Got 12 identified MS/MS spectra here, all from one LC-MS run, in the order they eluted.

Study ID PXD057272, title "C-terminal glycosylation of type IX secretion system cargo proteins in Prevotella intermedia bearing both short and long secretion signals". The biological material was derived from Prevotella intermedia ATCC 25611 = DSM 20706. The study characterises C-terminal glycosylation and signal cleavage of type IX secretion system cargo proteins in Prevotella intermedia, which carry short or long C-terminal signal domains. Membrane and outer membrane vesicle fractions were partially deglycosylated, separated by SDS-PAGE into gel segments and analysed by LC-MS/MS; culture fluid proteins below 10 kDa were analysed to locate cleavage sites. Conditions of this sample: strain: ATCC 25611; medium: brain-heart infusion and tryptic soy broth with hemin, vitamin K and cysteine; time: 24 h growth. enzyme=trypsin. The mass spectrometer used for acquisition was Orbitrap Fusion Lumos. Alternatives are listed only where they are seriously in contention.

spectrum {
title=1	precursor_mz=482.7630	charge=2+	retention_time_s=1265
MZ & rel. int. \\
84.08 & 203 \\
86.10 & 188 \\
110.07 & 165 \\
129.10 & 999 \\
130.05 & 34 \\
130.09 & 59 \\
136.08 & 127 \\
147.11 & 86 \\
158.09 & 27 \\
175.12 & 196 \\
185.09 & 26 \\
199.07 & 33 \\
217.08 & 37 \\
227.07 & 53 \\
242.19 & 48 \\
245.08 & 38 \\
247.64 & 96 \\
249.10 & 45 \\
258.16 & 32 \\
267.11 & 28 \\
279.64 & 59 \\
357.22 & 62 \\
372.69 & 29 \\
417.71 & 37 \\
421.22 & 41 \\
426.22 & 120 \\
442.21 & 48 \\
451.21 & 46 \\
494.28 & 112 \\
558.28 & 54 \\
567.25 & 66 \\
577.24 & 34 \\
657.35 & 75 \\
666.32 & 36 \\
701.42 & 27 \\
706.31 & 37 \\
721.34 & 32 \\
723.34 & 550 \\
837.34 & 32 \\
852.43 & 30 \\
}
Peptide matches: {"LKGVNYDR": "high"}
Modifications: none | Calculated monoisotopic mass: 963.5138 Da | Backbone bonds with an ion: 5 of 7 | Residues the ladder does not order: N5-D7
Ions assigned:
84.08,imm. K-NH3
86.10,imm. L/I
136.08,imm. Y
158.09,y1-NH3
175.12,y1
242.19,b2
417.71,y7-NH3++
426.22,y7++
567.25,y4
666.32,y5
706.31,y6-NH3
723.34,y6

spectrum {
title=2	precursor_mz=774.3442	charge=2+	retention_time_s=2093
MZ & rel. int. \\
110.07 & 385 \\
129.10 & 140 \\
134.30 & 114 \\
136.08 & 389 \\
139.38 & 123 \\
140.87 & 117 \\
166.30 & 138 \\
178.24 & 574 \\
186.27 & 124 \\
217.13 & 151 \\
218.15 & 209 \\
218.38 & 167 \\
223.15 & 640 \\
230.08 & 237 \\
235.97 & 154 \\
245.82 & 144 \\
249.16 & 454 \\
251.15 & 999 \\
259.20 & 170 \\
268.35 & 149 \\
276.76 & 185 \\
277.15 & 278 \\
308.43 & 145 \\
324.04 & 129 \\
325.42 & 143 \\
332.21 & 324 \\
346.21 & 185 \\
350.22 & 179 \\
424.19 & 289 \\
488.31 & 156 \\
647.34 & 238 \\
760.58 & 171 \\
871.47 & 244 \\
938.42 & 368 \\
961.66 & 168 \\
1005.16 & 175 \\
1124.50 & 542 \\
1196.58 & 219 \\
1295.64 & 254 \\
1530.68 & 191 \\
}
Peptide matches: {"LYM(+15.99)WNEDYAQAK": "fairly high"}
Modifications: oxidation on M3 | Calculated monoisotopic mass: 1546.6762 Da | Backbone bonds with an ion: 5 of 11 | Residues the ladder does not order: L1-Y2, N5-A9, A11-K12
Ions assigned:
129.10,y1-H2O
136.08,imm. Y
218.15,y2
249.16,a2
277.15,b2
346.21,y3
424.19,b3
938.42,y8
1124.50,y9
Probably mixed in: HLVTYVADLSDNAK (2+, m/z 773.40): b2 251.15, b3 350.22, y6 647.34, y11 1196.58, y12 1295.64

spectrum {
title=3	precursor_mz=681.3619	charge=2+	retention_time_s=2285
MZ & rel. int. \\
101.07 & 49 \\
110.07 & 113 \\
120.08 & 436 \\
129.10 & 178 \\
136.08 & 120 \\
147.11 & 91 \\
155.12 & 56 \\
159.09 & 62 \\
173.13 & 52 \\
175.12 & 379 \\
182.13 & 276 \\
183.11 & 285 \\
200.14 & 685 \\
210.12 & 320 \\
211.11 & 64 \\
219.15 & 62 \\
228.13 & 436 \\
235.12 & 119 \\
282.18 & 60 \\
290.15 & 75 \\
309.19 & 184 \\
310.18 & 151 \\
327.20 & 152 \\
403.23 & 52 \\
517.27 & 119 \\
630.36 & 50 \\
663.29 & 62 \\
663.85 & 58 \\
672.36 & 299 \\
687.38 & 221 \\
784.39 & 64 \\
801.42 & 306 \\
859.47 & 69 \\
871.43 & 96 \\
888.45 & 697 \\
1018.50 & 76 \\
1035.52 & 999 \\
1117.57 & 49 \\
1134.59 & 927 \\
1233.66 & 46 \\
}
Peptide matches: {"QVVFSNGLNIDR": "high"}
Modifications: none | Calculated monoisotopic mass: 1360.7099 Da | Backbone bonds with an ion: 11 of 11 | Residues the ladder does not order: none
Ions assigned:
101.07,a1
120.08,imm. F
175.12,y1
200.14,a2
210.12,b2-H2O
211.11,b2-NH3
228.13,b2
290.15,y2
309.19,b3-H2O
310.18,b3-NH3
327.20,b3
403.23,y3
517.27,y4
630.36,y5
672.36,prec-H2O++
687.38,y6
784.39,y7-NH3
801.42,y7
871.43,y8-NH3
888.45,y8
1018.50,y9-NH3
1035.52,y9
1117.57,y10-NH3
1134.59,y10
1233.66,y11

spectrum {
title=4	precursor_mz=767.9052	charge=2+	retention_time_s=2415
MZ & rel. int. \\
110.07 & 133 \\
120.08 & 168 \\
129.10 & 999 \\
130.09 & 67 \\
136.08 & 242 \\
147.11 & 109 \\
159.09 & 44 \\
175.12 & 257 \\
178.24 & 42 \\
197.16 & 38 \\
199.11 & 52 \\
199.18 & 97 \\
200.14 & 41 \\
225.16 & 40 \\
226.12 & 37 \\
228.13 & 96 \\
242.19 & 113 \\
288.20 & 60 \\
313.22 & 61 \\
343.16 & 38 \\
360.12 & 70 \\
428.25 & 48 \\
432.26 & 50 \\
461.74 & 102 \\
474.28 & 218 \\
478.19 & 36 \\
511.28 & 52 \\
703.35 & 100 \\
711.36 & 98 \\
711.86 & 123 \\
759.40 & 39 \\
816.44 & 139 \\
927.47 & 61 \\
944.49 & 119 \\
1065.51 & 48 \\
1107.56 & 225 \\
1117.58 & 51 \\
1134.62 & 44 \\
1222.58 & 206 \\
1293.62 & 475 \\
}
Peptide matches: {"LKADYQINDWLR": "high"}
Modifications: none | Calculated monoisotopic mass: 1533.7940 Da | Backbone bonds with an ion: 10 of 11 | Residues the ladder does not order: N8-D9
Ions assigned:
136.08,imm. Y
159.09,imm. W
175.12,y1
200.14,internal KA
225.16,b2-NH3
228.13,internal IN
242.19,b2
288.20,y2
313.22,b3
343.16,internal IND
428.25,b4
474.28,y3
478.19,internal ADYQ
703.35,y5
711.36,y11++
711.86,y11++ M+1
816.44,y6
927.47,y7-NH3
944.49,y7
1107.56,y8
1222.58,y9
1293.62,y10

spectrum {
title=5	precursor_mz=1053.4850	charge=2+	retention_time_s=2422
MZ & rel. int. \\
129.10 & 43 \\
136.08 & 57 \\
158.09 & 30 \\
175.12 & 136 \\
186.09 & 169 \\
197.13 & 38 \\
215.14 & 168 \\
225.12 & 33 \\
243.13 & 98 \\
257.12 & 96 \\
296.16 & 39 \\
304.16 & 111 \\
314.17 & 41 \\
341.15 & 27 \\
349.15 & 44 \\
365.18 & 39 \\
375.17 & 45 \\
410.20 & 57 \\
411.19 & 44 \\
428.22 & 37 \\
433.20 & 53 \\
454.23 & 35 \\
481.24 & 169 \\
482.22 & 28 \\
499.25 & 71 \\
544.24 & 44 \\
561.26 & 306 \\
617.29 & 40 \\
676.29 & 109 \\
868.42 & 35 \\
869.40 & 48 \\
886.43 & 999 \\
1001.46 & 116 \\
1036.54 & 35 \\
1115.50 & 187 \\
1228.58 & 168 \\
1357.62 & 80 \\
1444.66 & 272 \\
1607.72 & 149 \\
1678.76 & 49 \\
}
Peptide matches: {"EIANAYSELNDPIDQEER": "high"}
Modifications: none | Calculated monoisotopic mass: 2104.9549 Da | Backbone bonds with an ion: 15 of 17 | Residues the ladder does not order: E1-I2, P12-I13
Ions assigned:
136.08,imm. Y
158.09,y1-NH3
175.12,y1
186.09,internal AN
215.14,a2
225.12,b2-H2O
243.13,b2
257.12,internal ANA
296.16,b3-H2O
304.16,y2
314.17,b3
349.15,internal NAY
410.20,b4-H2O
411.19,b4-NH3
428.22,b4
433.20,y3
454.23,internal PIDQ
481.24,b5-H2O
482.22,b5-NH3
499.25,b5
544.24,y4-NH3
561.26,y4
676.29,y5
868.42,y7-H2O
869.40,y7-NH3
886.43,y7
1001.46,y8
1115.50,y9
1228.58,y10
1357.62,y11
1444.66,y12
1607.72,y13
1678.76,y14

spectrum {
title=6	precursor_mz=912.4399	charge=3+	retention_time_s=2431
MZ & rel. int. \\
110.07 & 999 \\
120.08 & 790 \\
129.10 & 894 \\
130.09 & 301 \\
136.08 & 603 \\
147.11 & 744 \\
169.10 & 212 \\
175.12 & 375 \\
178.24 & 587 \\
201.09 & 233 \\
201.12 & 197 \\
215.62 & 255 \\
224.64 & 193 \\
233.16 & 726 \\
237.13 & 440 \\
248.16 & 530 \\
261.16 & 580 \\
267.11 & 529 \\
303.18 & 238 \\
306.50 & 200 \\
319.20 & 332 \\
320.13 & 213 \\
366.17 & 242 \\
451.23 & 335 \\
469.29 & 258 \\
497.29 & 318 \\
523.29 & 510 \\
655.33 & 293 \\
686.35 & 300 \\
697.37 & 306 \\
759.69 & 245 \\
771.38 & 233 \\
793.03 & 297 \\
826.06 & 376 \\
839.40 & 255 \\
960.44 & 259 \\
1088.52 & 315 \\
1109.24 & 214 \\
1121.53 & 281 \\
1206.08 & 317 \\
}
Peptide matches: {"LFVHEAIM(+15.99)TGGRDDNYTLYGFATK": "fairly high"}
Modifications: oxidation on M8 | Calculated monoisotopic mass: 2734.3061 Da | Backbone bonds with an ion: 9 of 23 | Residues the ladder does not order: L1-F2, V3-H4, E5-A6, I7-T9, G10-L18, G20-F21
Ions assigned:
110.07,imm. H
120.08,imm. F
129.10,y1-H2O
130.09,y1-NH3
136.08,imm. Y
147.11,y1
201.09,internal EA
233.16,a2
237.13,internal VH
248.16,y2
261.16,b2
267.11,internal HE
319.20,y3
366.17,internal VHE
451.23,internal HEAI
469.29,a4
497.29,b4
523.29,y5
686.35,y6
697.37,b6
839.40,y15++
960.44,b17-NH3++

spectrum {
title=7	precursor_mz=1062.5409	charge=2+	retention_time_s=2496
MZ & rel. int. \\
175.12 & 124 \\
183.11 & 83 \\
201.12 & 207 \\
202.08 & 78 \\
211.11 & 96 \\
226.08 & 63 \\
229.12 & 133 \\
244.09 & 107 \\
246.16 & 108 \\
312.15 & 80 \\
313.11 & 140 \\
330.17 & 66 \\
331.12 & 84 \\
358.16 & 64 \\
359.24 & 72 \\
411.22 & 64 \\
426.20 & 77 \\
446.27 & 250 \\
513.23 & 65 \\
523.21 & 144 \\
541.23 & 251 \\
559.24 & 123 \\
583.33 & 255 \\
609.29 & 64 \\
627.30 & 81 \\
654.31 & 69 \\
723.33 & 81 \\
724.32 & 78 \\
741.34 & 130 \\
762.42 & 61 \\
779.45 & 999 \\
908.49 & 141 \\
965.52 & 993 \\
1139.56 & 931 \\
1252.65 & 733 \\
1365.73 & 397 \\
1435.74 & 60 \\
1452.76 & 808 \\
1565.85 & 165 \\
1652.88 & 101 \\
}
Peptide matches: {"EVENSLSLLM(+15.99)GEPVHNIAR": "high"}
Modifications: oxidation on M10 | Calculated monoisotopic mass: 2123.0681 Da | Backbone bonds with an ion: 11 of 18 | Residues the ladder does not order: E1-V2, M10-N16
Ions assigned:
175.12,y1
201.12,a2
202.08,internal NS
211.11,b2-H2O
226.08,internal EN-H2O
229.12,b2
244.09,internal EN
246.16,y2
313.11,internal ENS-H2O
330.17,a3
331.12,internal ENS
358.16,b3
359.24,y3
541.23,b5-H2O
559.24,b5
654.31,b6-H2O
741.34,b7-H2O
1139.56,y10
1252.65,y11
1365.73,y12
1435.74,y13-NH3
1452.76,y13
1565.85,y14
1652.88,y15

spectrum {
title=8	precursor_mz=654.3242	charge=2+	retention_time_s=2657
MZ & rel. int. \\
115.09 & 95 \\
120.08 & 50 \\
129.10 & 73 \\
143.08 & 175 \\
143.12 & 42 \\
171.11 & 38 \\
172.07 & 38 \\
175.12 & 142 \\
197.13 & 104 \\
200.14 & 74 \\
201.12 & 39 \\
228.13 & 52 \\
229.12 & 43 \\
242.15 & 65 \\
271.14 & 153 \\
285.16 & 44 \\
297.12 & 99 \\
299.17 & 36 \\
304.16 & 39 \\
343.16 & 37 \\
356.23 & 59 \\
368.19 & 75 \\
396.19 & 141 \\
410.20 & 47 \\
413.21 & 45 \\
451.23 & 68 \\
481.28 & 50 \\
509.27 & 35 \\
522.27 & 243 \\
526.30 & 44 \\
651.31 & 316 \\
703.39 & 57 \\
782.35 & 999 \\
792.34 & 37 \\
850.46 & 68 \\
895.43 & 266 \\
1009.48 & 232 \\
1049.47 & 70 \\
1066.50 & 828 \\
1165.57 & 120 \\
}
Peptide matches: {"AAVGNIMEAFER": "high"}
Modifications: none | Calculated monoisotopic mass: 1306.6340 Da | Backbone bonds with an ion: 10 of 11 | Residues the ladder does not order: none
Ions assigned:
115.09,a2
120.08,imm. F
143.08,b2
143.12,internal AV-CO
171.11,internal AV
172.07,internal GN
175.12,y1
200.14,internal NI-CO
228.13,internal NI
242.15,b3
271.14,internal VGN
285.16,internal GNI
299.17,b4
304.16,y2
396.19,b5-NH3
413.21,b5
451.23,y3
509.27,b6-NH3
522.27,y4
526.30,b6
651.31,y5
782.35,y6
895.43,y7
1009.48,y8
1049.47,y9-NH3
1066.50,y9
1165.57,y10

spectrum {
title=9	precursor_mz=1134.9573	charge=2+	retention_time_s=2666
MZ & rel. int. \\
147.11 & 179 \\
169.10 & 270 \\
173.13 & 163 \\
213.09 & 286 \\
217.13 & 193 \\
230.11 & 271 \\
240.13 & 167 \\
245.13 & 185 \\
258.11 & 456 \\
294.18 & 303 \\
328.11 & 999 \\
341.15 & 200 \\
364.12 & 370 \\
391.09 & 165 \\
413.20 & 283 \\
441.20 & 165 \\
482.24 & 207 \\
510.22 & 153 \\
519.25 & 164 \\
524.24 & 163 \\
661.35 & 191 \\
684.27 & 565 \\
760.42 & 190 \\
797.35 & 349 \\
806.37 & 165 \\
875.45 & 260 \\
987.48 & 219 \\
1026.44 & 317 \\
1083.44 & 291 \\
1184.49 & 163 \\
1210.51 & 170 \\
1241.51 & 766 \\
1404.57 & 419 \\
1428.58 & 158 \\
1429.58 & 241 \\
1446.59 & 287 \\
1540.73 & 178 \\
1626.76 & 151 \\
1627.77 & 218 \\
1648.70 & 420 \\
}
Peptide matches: {"NETMDPFYGTSNDIC(+57.02)DDFK": "fairly high"}
Modifications: carbamidomethylation on C15 | Calculated monoisotopic mass: 2267.8987 Da | Backbone bonds with an ion: 5 of 18 | Residues the ladder does not order: N1-D13
Ions assigned:
147.11,y1
294.18,y2
328.11,b3-NH3
391.09,internal C(+57.02)DD
524.24,y4
684.27,y5
797.35,y6
Probably mixed in: SLPDDISSADYVQDVDQSALK (2+, m/z 1133.54): b4 413.20, y6 661.35, y7 760.42, y8 875.45

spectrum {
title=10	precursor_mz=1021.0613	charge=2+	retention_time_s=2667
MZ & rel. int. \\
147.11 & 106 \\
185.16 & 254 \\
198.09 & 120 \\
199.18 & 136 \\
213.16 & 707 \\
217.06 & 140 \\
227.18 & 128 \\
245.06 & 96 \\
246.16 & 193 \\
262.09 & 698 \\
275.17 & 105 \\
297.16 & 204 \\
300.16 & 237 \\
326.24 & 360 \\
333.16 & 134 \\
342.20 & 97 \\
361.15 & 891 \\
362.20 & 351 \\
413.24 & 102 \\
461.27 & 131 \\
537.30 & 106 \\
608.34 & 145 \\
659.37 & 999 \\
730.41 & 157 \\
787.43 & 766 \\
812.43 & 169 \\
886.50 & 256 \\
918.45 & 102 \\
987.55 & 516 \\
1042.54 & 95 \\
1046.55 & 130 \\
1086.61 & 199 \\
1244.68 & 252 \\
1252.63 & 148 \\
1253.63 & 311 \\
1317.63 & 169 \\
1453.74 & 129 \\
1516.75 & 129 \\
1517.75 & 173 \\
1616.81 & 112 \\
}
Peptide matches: {"VLLLDNEGTVTVGAPTVSGAK": "high"}
Modifications: none | Calculated monoisotopic mass: 2040.1103 Da | Backbone bonds with an ion: 13 of 20 | Residues the ladder does not order: V1-L2, L4-E7, G8-T9, P15-T16, G19-A20
Ions assigned:
147.11,y1
185.16,a2
199.18,internal LL-CO
213.16,b2
227.18,internal LL
275.17,y3
326.24,b3
342.20,internal LLD
362.20,y4
461.27,y5
659.37,y7
730.41,y8
787.43,y9
886.50,y10
987.55,y11
1086.61,y12
1244.68,y14
Probably mixed in: M(+15.99)NVYTVGM(+15.99)ATQGFANYLK (2+, m/z 1020.48): b2 262.09, b3 361.15, y4 537.30, y5 608.34, y7 812.43, y14 1516.75

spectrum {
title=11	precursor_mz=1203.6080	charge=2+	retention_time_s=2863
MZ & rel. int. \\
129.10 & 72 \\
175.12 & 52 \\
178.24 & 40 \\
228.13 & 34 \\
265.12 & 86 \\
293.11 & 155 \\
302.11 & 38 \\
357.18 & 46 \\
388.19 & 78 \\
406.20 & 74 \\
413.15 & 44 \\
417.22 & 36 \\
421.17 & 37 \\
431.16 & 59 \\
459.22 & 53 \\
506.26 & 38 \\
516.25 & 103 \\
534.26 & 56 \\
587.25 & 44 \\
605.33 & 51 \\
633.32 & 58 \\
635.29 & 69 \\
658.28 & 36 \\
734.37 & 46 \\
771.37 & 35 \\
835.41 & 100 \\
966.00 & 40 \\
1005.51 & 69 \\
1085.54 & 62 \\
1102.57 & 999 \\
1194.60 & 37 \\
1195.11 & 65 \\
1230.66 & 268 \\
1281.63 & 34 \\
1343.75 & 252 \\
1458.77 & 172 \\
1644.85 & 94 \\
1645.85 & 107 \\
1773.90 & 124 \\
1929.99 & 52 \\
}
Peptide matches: {"EYLAGVEWDIKPGITVSMGGQR": "high"}
Modifications: none | Calculated monoisotopic mass: 2405.2049 Da | Backbone bonds with an ion: 16 of 21 | Residues the ladder does not order: E1-Y2, G13-I14, S17-M18, G19-Q21
Ions assigned:
175.12,y1
228.13,internal AGV
265.12,a2
293.11,b2
302.11,internal WD
357.18,internal AGVE
388.19,b3-H2O
406.20,b3
413.15,internal EWD-H2O
417.22,y4
431.16,internal EWD
459.22,b4-H2O
506.26,a5
516.25,b5-H2O
534.26,b5
605.33,a6
633.32,b6
635.29,y6
734.37,y7
835.41,y8
1005.51,y10
1085.54,y11-NH3
1102.57,y11
1194.60,prec-H2O++
1195.11,prec-NH3++
1230.66,y12
1343.75,y13
1458.77,y14
1644.85,y15
1645.85,y15 M+1
1773.90,y16
1929.99,y18

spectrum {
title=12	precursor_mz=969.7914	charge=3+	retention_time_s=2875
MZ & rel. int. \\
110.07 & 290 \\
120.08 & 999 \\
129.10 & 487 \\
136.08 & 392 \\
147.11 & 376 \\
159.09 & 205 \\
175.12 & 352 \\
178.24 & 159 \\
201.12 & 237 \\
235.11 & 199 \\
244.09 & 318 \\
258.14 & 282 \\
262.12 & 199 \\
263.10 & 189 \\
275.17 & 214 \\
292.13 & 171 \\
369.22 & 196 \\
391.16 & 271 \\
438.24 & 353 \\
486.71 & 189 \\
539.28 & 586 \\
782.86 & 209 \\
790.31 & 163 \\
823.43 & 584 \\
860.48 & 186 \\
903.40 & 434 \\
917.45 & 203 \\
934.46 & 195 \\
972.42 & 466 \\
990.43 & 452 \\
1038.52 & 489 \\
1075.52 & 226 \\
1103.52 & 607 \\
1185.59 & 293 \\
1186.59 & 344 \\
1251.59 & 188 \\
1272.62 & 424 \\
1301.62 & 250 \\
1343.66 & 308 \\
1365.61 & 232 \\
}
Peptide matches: {"ADGGM(+15.99)RDALSIFDQAASFSQGNITYQK": "high"}
Modifications: oxidation on M5 | Calculated monoisotopic mass: 2906.3505 Da | Backbone bonds with an ion: 15 of 26 | Residues the ladder does not order: A1-G3, G4-A8, F12-D13, Q14-A15, S19-Q20, G21-I23
Ions assigned:
120.08,imm. F
129.10,y1-H2O
136.08,imm. Y
147.11,y1
201.12,internal LS
235.11,internal SF
244.09,b3
258.14,y2-NH3
263.10,internal FD
275.17,y2
292.13,internal YQ
391.16,internal FDQ
438.24,y3
486.71,b10-H2O++
539.28,y4
782.86,b15++
790.31,b8
823.43,y7
903.40,b9
934.46,y8-NH3
972.42,b10-H2O
990.43,b10
1038.52,y9
1075.52,a11
1103.52,b11
1185.59,y10
1186.59,b12-CH4SO
1272.62,y11
1301.62,b13-CH4SO
1343.66,y12
1365.61,b13